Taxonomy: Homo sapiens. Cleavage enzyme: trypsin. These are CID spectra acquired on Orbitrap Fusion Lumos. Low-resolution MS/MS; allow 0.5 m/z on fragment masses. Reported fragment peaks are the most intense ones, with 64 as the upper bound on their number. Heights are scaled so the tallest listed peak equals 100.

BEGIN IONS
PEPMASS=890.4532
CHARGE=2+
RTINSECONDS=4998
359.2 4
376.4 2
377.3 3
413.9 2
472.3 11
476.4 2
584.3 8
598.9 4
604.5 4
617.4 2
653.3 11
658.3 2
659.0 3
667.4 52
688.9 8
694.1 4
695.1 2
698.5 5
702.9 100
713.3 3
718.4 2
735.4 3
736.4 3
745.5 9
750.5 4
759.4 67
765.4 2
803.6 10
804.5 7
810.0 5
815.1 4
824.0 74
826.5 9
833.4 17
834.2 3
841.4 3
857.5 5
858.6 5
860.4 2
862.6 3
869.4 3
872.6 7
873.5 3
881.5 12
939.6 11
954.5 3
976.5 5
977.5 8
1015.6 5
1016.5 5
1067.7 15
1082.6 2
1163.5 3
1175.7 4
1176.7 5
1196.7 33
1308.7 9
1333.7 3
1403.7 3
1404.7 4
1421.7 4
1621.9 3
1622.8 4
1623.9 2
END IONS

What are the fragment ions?
ion	m/z
y3	376.4
y5	584.3
y6	713.3
y7	841.4
y8	954.5
y9	1082.6
y11	1308.7
y12	1421.7
b1	359.2
b2	472.3
b4	698.5
b5	826.5
b6	939.6
b7	1067.7
b8	1196.7
b9	1333.7
b9^2	667.4
b10^2	702.9
b11^2	759.4
b12^2	824.0
y12-H2O	1403.7
precursor-H2O^2	881.5

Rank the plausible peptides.
[TMT6plex]-ELPEQLQEHAIED, probability 0.99

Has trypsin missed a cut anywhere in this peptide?
Zero missed sites.

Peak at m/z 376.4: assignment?
The peak at m/z 376.4 is assigned to y3, which represents the last 3 residues (IED), charge 1+.

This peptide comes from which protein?
Scaffold attachment factor B1 (SAFB, Q15424), residues 173 to 185.